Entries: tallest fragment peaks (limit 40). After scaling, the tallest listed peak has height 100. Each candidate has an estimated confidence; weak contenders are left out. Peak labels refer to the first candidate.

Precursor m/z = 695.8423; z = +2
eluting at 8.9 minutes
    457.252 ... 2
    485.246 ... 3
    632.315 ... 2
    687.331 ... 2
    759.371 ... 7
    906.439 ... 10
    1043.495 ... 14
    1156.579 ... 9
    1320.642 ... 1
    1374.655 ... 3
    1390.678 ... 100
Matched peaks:
y6	759.371
y7	906.439
y8	1043.495
y9	1156.579
b4	485.246
b5	632.315
a4	457.252
prec-NH3 2+	687.331
prec	1390.678
Interpretation: AYLHFNENVQR
Confidence: probable
Close rivals: none in contention
Modifications: none | Molecular formula: C62H91N19O18 | Theoretical neutral mass: 1389.6789 Da | Precursor mass error: -6.4 ppm | Bond coverage: 4 of 10 | Observed mass: 1389.670 Da

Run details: Digested with trypsin. Fragmentation was carried out by CID, with timsTOF Pro as the instrument.